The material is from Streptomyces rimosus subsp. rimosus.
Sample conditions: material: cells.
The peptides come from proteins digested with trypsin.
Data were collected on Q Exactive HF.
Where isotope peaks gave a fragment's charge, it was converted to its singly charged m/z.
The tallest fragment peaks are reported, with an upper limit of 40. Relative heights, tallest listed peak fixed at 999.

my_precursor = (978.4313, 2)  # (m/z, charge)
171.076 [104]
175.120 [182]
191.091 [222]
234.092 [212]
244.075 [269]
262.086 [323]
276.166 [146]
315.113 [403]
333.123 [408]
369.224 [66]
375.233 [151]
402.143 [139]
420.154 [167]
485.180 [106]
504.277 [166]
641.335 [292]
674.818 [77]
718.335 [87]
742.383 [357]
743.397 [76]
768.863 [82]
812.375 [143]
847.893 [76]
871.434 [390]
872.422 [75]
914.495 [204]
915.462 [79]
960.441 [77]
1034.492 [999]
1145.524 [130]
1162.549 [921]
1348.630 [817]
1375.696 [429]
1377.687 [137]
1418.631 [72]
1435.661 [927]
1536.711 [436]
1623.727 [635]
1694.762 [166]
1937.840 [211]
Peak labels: {"y1+": 175.120, "y2+": 276.166, "y3+": 375.233, "y4+": 504.277, "y5+": 641.335, "y6+": 742.383, "y7+": 871.434, "y8+": 1034.492, "y9+": 1162.549, "y10+": 1348.630, "y10++": 674.818, "y11+": 1435.661, "y11++": 718.335, "y12+": 1536.711, "y12++": 768.863, "y13+": 1623.727, "y13++": 812.375, "y14+": 1694.762, "y14++": 847.893, "b2+": 262.086, "b3+": 333.123, "b4+": 420.154, "y9-NH3+": 1145.524, "y11-NH3+": 1418.631, "b2-H2O+": 244.075, "b3-H2O+": 315.113, "b4-H2O+": 402.143, "a2+": 234.092}
Possible identities: {"C[Carbamidomethyl]TASTSWQYETHEVTR": "99%"}
Chemical formula: C82H122N24O30S | Calculated mass: 1954.8479 Da | Precursor error: +0.1 ppm | Intensity explained: 84% | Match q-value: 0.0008 | Protein match: Uncharacterized protein (SRIMR7_42235, A0ABY3ZF05) | Neutral mass: 1954.848 Da